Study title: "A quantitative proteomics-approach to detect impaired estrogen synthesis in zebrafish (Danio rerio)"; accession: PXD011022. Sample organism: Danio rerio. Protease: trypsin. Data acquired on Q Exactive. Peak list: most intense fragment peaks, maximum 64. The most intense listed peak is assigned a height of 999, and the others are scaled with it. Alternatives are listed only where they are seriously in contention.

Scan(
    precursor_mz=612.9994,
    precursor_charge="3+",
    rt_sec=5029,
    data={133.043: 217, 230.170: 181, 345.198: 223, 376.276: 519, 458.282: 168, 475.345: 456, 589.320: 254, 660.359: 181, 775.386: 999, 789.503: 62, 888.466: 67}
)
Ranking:
1) [+229.1629]-DIMADIC[+57.0215]SNLVK[+229.1629], probability 99%
Formula: C73[13C]8H139N17[15N]2O24S2; Calculated mass: 1835.9891 Da; Share of listed intensity explained: 100%; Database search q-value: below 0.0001; Protein match: Potassium/sodium hyperpolarization-activated cyclic nucleotide-gated channel 2 isoform X1 (hcnl1, A0AB32TVE4); Precursor neutral mass: 1835.976 Da
Fragment assignments: 133.04 (imm(C(cam))), 230.17 (cleaved tag), 345.20 (b1+), 376.28 (y1+), 458.28 (b2+), 475.35 (y2+), 589.32 (b3+), 660.36 (b4+), 775.39 (b5+), 789.50 (y5+), 888.47 (b6+)